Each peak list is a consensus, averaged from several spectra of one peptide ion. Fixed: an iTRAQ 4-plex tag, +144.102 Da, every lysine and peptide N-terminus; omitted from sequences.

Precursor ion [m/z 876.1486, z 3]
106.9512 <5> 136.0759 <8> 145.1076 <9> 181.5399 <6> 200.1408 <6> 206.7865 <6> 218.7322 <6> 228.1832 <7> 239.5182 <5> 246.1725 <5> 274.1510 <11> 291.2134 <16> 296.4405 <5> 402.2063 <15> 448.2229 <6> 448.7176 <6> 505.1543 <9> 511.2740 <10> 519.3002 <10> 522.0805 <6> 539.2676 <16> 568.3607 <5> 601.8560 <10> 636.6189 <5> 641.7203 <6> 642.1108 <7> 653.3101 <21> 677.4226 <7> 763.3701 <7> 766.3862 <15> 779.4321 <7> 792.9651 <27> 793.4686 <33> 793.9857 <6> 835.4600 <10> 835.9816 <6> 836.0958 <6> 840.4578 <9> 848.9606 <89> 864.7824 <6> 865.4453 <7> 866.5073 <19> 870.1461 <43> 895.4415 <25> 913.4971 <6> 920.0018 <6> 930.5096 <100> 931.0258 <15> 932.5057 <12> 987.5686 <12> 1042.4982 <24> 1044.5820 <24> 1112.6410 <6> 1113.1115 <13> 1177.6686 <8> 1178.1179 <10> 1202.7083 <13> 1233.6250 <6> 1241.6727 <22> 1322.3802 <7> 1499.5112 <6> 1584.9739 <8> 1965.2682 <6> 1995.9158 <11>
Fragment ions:
y7: 930.5096
b12^2+: 848.9606
precursor-H2O^3+: 870.1461
y12^2+ isotope: 793.4686
y12^2+: 792.9651
b6: 895.4415
b7: 1042.4982
y16^2+: 1044.5820
b4: 653.3101
y13^2+: 866.5073
y1: 291.2134
b3: 539.2676
y14^2+: 931.0258
b2: 402.2063
b5: 766.3862
y17^2+: 1113.1115
y8: 1202.7083
b14-NH3^2+: 932.5057
y15^2+: 987.5686
b1: 274.1510
y3: 519.3002
y8^2+: 601.8560
a3: 511.2740
b12-NH3^2+: 840.4578
intact tag: 145.1076
b6^2+: 448.2229
y7-NH3: 913.4971
b6^2+ isotope: 448.7176
Top candidate: EQHNIEFPATLKPSNINNK, 99%
Mods: only the fixed ones | Calculated mass: 2625.4240 Da | Bond coverage: 11 of 18

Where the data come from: The biological source of the sample is Plasmodium falciparum. Fragmentation | HCD.